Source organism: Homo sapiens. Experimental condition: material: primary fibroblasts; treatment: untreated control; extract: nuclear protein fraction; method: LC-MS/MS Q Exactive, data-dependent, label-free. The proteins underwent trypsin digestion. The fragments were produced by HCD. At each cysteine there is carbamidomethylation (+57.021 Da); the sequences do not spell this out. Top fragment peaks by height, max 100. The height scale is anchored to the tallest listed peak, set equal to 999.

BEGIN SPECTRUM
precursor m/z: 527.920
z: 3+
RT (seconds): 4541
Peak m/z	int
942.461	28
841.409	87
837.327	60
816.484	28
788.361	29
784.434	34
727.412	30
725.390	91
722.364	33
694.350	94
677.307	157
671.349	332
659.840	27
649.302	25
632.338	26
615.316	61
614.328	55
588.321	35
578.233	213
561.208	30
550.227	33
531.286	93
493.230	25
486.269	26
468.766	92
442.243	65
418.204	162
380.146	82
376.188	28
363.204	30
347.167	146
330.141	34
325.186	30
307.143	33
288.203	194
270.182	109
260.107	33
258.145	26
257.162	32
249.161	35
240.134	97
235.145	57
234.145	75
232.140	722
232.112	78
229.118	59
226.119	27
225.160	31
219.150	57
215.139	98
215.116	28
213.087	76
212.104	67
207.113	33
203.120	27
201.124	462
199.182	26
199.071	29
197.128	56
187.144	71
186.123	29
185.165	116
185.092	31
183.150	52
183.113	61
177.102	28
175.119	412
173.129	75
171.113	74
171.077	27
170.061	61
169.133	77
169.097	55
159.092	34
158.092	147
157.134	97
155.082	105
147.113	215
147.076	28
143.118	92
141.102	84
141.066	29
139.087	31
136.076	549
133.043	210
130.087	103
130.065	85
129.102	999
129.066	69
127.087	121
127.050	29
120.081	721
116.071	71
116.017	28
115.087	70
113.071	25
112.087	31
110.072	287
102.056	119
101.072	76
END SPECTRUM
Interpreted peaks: [(175.12, "y1 +R"), (232.14, "y2 +G"), (347.17, "y3 +N(+0.98)"), (418.20, "y4 +A"), (578.23, "y5 +C"), (677.31, "y6 +V"), (837.33, "y7 +C"), (257.16, "b2 +QK"), (632.34, "b5 +VFE"), (158.09, "y1-NH3"), (215.12, "y2-NH3"), (330.14, "y3-NH3"), (561.21, "y5-NH3"), (240.13, "b2-NH3"), (120.08, "b2-H2O(2+)"), (486.27, "b4-NH3"), (614.33, "b5-H2O"), (615.32, "b5-NH3"), (727.41, "b6-H2O"), (101.07, "a1"), (376.19, "int. VFE"), (102.06, "imm. E"), (112.09, "imm. R-NH3"), (133.04, "imm. C(cam)")]
Shortlist:
  QKVFEICVCAN(+0.98)GR, firm
Formula: C66H108N20O21S2
Calculated monoisotopic mass: 1580.7439 Da
Share of listed intensity explained: 34%
Bonds covered: 9 of 12
Protein: Delta-sarcoglycan (SGCD, Q92629)
Taxon: Homo sapiens
Measured neutral mass: 1580.738 Da
Order not fixed by the main ion series: Q1-K2, V3-E5